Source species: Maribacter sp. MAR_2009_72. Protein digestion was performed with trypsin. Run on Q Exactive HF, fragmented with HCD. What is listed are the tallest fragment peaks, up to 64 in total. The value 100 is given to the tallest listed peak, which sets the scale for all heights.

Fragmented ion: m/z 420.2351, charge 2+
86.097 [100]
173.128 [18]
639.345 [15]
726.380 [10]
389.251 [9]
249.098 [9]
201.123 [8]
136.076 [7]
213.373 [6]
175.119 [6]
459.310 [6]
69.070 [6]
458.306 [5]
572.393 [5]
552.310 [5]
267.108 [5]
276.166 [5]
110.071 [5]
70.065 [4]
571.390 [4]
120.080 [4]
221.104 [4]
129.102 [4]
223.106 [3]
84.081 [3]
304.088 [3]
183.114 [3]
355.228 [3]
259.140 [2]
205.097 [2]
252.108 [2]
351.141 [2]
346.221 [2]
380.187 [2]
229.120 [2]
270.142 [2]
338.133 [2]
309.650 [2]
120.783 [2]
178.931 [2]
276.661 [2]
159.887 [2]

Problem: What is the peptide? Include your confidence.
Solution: ISSYITR (prob. 0.99)

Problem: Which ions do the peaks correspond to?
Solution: {"86.097": "L/I immonium", "136.076": "Y immonium", "173.128": "a2", "175.119": "y1", "183.114": "b2-H2O", "201.123": "b2", "259.140": "y2-NH3", "270.142": "b3-H2O", "276.166": "y2", "276.661": "y4^2", "338.133": "internal SSY", "389.251": "y3", "552.310": "y4", "639.345": "y5", "726.380": "y6"}

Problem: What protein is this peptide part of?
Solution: Molecular chaperone HtpG (SAMN05192540_0155, A0A1H4J7Y4, Maribacter dokdonensis), residues 350 to 356; number of other genes with the same peptide: 3.